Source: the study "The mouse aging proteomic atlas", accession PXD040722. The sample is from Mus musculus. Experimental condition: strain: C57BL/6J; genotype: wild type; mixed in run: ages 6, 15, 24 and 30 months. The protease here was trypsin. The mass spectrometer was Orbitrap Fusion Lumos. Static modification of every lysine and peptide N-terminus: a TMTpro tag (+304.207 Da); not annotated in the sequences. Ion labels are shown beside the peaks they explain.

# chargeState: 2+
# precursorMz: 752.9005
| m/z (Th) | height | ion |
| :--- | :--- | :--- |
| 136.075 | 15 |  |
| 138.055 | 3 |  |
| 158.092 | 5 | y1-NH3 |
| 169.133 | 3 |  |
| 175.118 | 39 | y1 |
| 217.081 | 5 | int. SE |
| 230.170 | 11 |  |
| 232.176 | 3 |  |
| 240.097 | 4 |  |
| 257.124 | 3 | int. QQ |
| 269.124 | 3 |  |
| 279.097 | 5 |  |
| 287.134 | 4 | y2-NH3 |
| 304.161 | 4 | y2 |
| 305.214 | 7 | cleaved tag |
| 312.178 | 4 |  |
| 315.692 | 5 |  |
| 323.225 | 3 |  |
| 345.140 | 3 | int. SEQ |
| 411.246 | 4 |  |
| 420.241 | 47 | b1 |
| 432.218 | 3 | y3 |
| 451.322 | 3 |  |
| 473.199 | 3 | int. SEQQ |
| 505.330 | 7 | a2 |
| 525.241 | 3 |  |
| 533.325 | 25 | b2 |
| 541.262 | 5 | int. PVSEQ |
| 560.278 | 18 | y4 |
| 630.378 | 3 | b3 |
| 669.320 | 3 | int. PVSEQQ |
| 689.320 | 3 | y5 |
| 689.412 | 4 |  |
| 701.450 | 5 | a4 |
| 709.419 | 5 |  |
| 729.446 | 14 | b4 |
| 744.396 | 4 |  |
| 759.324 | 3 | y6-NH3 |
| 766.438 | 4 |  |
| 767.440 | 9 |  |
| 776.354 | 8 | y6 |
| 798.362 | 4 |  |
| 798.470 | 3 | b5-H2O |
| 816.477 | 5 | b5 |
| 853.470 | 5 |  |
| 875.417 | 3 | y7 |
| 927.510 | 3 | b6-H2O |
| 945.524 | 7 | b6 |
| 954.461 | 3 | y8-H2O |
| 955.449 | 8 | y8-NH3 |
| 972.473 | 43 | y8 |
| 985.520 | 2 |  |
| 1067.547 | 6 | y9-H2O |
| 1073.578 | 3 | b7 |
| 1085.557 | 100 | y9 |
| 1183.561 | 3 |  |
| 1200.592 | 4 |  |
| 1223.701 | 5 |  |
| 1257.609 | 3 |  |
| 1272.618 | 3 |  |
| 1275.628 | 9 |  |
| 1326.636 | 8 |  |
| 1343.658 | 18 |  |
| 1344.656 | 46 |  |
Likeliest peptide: DLPVSEQQER
How sure: very strong
Could also be: n/a
Mods: only the fixed ones; Precursor mass error: +0.7 ppm; Intensity explained: 66%; Backbone bonds with an ion: 9 of 9; Protein: 26S proteasome non-ATPase regulatory subunit 13 (Psmd13, Q9WVJ2)